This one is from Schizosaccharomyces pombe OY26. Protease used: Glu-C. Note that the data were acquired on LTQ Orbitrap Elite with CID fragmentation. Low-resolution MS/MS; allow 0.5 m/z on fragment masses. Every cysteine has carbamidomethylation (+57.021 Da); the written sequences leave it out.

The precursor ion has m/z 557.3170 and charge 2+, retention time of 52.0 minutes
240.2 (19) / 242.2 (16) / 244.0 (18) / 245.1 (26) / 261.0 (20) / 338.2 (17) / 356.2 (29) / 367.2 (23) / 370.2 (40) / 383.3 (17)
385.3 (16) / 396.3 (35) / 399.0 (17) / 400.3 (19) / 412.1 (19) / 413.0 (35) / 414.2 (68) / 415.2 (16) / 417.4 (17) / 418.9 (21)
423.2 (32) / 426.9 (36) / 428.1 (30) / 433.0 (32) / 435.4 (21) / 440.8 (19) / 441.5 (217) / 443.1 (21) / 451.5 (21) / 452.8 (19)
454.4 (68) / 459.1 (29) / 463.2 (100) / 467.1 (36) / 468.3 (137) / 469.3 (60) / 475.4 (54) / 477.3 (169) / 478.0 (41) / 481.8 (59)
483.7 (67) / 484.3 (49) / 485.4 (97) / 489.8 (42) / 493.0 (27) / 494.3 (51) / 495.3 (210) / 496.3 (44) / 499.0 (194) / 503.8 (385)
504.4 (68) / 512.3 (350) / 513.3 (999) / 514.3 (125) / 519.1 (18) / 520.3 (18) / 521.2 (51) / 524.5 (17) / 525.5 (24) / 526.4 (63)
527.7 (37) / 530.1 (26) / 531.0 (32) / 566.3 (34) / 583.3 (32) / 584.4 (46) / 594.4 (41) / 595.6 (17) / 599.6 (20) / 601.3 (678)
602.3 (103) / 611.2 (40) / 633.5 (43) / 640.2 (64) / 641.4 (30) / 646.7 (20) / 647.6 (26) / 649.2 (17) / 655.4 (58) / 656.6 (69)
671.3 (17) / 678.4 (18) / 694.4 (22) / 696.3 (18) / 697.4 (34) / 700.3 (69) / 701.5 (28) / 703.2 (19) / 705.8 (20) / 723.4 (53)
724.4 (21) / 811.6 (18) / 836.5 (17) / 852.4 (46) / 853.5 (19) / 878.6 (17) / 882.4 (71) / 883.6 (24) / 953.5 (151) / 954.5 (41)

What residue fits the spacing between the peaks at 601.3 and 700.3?
A difference of 99.0 is observed; it matches valine (V), residue mass 99.1.

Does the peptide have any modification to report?
None.

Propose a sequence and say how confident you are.
KLATVPSGGAAAA
ID confidence: 0.99

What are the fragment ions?
414.2	b4
415.2	b4 iso1
468.3	b11-H2O++
477.3	b11++
485.4	a5
495.3	b5-H2O
503.8	b12-H2O++
513.3	b5
514.3	b5 iso1
583.3	y8-H2O
601.3	y8
602.3	y8 iso1
697.4	b7
700.3	y9
701.5	y9 iso1
882.4	b10
883.6	b10 iso1
953.5	b11
954.5	b11 iso1